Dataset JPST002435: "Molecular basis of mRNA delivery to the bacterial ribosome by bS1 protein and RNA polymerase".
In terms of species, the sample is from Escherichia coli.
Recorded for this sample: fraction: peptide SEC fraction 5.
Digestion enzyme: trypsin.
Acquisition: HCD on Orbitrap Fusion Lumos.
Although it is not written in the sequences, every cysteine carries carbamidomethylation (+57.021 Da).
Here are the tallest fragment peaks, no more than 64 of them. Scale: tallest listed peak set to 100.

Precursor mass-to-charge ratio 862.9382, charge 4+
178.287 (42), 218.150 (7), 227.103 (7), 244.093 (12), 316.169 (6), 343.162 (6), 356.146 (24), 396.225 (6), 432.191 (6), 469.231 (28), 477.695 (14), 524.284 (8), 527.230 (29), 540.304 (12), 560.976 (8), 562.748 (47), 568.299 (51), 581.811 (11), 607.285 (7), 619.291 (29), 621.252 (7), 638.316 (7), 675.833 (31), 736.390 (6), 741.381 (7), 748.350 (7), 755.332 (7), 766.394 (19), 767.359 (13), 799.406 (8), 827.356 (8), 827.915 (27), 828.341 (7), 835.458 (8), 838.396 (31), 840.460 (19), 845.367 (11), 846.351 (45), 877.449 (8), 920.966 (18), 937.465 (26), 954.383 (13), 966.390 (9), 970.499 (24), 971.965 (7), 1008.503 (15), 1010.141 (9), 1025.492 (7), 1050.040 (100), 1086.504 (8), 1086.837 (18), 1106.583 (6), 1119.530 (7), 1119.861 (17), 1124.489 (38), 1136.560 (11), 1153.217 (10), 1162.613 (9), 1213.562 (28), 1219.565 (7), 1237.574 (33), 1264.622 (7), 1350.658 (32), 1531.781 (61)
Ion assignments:
y2 +AK	218.150
y5 +QYE	638.316
y6 +E	767.359
y7 +A	838.396
y8 +V	937.465
y9 +A	1008.503
y10 +Q	1136.560
y11 +Q	1264.622
y14 +PAV	1531.781
y14++	766.394
y19++	1050.040
y20++ +I	1106.583
b10	954.383
b12 +VA	1124.489
b13 +L	1237.574
b14 +I	1350.658
y10-NH3	1119.530
b13-H2O	1219.565
PEE internal	356.146
PAVQ internal	396.225
IPEE internal	469.231
PAVQQ internal	524.284
PEELV internal	568.299
Likeliest peptide: M[+15.9949]TGGGFGGCIVALIPEELVPAVQQAVAEQYEAK [0.90]
Mods: oxidation on M1 | Molecular formula: C152H242N38O49S2 | Intensity explained: 48% | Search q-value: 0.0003 | Protein's organism: Escherichia coli | Measured neutral mass: 3447.724 Da | Residues whose order the peaks leave open: M1-I10, V11-A12, P15-V19, P20-V22, Q29-E31, A32-K33
Another precursor seems to contribute: DQVDYMDVSTQQVVSVGASLIPFLEHDDANR, charge 4, m/z 862.92; its peaks: b2 244.093, b3 343.162, b5 621.252, b8 966.390, y10 1213.562